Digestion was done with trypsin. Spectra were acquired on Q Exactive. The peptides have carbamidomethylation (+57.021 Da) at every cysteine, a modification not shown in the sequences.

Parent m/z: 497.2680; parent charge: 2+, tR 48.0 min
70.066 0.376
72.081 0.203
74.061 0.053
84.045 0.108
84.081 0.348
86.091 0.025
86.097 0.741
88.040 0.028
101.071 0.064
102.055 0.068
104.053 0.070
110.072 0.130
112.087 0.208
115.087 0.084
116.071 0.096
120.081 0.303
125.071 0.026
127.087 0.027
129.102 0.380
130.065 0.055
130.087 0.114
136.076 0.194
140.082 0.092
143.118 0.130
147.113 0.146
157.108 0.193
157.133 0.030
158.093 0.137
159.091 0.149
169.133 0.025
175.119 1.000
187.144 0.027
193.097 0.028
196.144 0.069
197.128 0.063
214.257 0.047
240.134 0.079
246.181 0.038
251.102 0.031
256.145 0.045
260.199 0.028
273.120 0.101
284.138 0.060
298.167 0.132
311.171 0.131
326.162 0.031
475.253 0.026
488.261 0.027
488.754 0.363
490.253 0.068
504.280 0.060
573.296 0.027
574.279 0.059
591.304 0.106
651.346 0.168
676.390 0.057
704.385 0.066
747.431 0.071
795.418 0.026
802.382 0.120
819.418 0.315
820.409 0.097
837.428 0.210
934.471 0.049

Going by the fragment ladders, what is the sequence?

The precursor at m/z 497.2680 with charge 2+ has a neutral mass of 992.521 Da.

Take water plus a proton (19.018) as the start and read the y series from the C-terminus:
y1 175.119: +156.101 = R
y(n) 504.280: +329.161 = an open gap
y(n) 651.346: +147.066 = F
y(n) 837.428: +186.082 = W
What is left from the last y ion to MH+: 156.10 = R

Reading from the N-terminal end, the b series starts at a proton (1.007):
b(n) 490.253: +489.246 = an open gap
b(n) 591.304: +101.051 = T
b(n) 704.385: +113.081 = L/I
b(n) 819.418: +115.033 = D
From the last b ion to the whole peptide (MH+, less water): 156.10 = R

Answer: the peptide is RWFTLDR, with calculated mass 992.519 Da. These steps cannot tell L from I.

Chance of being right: 99%
Fragment annotation: T immonium = 74.061 | L/I immonium = 86.097 | D immonium = 88.040 | R-NH3 immonium = 112.087 | F immonium = 120.081 | y(1)-H2O+ = 157.108 | y(1)-NH3+ = 158.093 | W immonium = 159.091 | y(1)+ = 175.119 | y(2)-NH3+ = 273.120 | b(2)-NH3+ = 326.162 | prec-H2O++ = 488.261 | prec-NH3++ = 488.754 | b(3)+ = 490.253 | y(4)+ = 504.280 | b(4)-H2O+ = 573.296 | b(4)-NH3+ = 574.279 | b(4)+ = 591.304 | y(5)+ = 651.346 | a(5)+ = 676.390 | b(5)+ = 704.385 | b(6)-NH3+ = 802.382 | b(6)+ = 819.418 | y(6)-NH3+ = 820.409 | y(6)+ = 837.428